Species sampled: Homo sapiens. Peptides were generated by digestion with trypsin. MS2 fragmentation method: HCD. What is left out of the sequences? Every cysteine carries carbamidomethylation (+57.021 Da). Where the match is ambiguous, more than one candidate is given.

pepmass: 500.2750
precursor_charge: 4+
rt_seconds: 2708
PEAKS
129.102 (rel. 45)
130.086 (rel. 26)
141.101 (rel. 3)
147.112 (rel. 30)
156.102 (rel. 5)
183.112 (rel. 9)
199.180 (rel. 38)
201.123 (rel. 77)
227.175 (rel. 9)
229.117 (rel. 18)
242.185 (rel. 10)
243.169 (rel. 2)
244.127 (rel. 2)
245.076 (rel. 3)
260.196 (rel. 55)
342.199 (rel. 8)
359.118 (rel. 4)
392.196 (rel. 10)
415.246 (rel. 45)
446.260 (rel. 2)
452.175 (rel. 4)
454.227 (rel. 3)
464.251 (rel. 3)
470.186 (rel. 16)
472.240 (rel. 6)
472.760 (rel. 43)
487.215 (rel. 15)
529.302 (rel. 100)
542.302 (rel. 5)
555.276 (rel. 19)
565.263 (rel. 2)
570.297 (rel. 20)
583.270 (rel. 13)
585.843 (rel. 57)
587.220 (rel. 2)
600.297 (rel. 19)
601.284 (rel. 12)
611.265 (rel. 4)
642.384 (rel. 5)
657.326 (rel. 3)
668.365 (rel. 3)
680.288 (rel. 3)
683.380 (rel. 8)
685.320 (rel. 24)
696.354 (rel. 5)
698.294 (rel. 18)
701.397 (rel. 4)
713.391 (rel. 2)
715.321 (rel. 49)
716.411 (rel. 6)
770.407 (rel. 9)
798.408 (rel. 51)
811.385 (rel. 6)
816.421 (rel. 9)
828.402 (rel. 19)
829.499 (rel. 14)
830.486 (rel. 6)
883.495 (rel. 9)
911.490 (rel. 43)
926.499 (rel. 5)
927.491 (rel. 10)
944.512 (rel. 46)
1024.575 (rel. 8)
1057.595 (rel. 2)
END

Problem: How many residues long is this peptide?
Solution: Its length is 17 residues.

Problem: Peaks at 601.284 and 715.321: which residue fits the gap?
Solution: They sit 114.037 apart, and that matches asparagine (N) (residue mass 114.043).

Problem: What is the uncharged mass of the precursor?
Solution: Multiplying (m/z − 1.00728) by 4 gives a neutral mass of 1997.071 Da.

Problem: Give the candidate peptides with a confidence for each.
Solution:
  DIKDENILIDLNRGELK: 99%

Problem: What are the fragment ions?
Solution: 129.102 y1-18, 130.086 y1-17, 147.112 y1, 199.180 int. IL-28, 201.123 a2, 227.175 int. IL, 229.117 b2, 242.185 y2-18, 243.169 y2-17, 244.127 int. KD, 245.076 int. DE, 260.196 y2, 342.199 int. LID, 359.118 int. DEN, 415.246 y7^2, 446.260 y4, 454.227 b4-18, 464.251 y8-17^2, 472.240 b4, 472.760 y8^2, 487.215 int. KDEN, 529.302 y9^2, 583.270 b5-18, 585.843 y10^2, 601.284 b5, 642.384 y11^2, 698.294 b6-17, 715.321 b6, 811.385 b7-17, 828.402 b7, 926.499 b16^2, 927.491 y8-17, 944.512 y8, 1057.595 y9

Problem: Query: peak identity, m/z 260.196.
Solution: m/z 260.196 is assigned as y2, that is, the last 2 residues (LK), charge 1+.